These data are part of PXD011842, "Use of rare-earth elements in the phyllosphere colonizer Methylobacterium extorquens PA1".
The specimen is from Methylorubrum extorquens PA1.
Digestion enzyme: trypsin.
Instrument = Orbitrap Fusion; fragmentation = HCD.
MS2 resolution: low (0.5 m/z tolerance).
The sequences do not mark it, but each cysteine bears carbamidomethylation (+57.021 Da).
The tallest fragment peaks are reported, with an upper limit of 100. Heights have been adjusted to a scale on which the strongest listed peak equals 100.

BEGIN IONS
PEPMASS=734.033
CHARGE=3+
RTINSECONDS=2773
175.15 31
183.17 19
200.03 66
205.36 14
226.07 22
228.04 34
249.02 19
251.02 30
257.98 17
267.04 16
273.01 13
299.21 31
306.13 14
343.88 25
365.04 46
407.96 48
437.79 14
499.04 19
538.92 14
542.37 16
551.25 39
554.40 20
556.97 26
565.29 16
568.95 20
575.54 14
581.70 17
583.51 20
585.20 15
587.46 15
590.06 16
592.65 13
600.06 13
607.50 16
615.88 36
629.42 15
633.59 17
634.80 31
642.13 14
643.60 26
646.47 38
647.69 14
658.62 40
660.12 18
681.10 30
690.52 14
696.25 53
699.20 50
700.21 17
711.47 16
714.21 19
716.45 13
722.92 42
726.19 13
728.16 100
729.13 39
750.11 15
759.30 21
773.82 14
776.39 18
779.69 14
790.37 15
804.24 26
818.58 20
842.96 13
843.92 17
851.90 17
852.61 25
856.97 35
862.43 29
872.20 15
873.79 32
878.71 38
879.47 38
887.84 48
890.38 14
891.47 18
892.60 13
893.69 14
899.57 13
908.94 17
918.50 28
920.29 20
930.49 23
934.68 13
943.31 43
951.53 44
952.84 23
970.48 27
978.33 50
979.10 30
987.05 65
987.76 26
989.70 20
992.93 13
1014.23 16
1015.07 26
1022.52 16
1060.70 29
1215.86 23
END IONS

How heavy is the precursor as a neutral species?
Subtract 1.00728 from the m/z and multiply the result by 3: 2199.077 Da.

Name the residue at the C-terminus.
The residue is arginine (R).

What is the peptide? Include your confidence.
NLAQAWTEADREEQQVRR (very high, 99%)

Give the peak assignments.
175.15 = y1 | 851.90 = y13^2+ | 887.84 = y14^2+ | 951.53 = y15^2+ | 987.05 = y16^2+ | 658.62 = y16^3+ | 696.25 = y17^3+ | 228.04 = b2 | 299.21 = b3 | 200.03 = a2 | 634.80 = y15^3+ or y10-18^2+ | 728.16 = parent-18^3+

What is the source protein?
coproporphyrinogen oxidase (hemF, A0AAX3WGN5), residues 252 to 269; number of other genes with the same peptide: 1.